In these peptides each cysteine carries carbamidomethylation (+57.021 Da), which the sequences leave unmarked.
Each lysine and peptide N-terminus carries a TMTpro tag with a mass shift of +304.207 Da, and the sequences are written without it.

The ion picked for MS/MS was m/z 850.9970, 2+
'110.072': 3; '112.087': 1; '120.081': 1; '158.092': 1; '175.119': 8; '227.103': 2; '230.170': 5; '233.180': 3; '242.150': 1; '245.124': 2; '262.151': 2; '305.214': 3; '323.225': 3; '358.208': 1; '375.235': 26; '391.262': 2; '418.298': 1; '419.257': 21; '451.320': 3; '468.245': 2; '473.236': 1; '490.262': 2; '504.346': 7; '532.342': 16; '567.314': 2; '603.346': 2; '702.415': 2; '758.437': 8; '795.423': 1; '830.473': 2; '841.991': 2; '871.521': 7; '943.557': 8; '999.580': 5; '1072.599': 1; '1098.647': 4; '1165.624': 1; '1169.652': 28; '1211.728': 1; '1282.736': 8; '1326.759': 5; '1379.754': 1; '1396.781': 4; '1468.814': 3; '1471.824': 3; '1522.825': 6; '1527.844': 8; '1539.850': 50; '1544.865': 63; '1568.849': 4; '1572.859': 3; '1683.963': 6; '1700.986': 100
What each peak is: imm. R-NH3 = 112.087; y1-NH3 = 158.092; y1 = 175.119; y2-NH3 = 245.124; y2 = 262.151; whole tag = 305.214; y3-NH3 = 358.208; y3 = 375.235; a1 = 391.262; b1 = 419.257; int(PELQ) = 468.245; y4-NH3 = 473.236; y4 = 490.262; a2 = 504.346; b2 = 532.342; int(PELQV) = 567.314; y5 = 603.346; y6 = 702.415; b4 = 758.437; y7 = 830.473; parent-H2O++ = 841.991; b5 = 871.521; y8 = 943.557; b6 = 999.580; y9 = 1072.599; b7 = 1098.647; y10 = 1169.652; b8 = 1211.728; y11 = 1282.736; b9 = 1326.759; parent = 1700.986
Possible sequences: {"NLPELQVLDLSR": "confident"}
Modified residues: only the fixed ones
Elemental formula: C69[13C]7H130N18[15N]2O23
Intensity explained: 62%
Bonds covered: 11 of 11
Neutral mass: 1699.979 Da

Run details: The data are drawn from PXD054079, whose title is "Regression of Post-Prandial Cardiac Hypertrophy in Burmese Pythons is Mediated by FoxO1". The sample comes from Python bivittatus. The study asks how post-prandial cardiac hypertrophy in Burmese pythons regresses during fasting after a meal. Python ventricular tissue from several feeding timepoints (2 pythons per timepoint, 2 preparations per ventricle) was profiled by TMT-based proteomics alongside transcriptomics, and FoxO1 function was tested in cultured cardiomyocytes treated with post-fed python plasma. Conditions of this sample: material: heart ventricle tissue; mixed: pooled feeding timepoints (TMT multiplex). Protease: trypsin. Analysis was carried out on Q Exactive HF-X. The software merged each recognised isotope cluster into one peak at charge 1.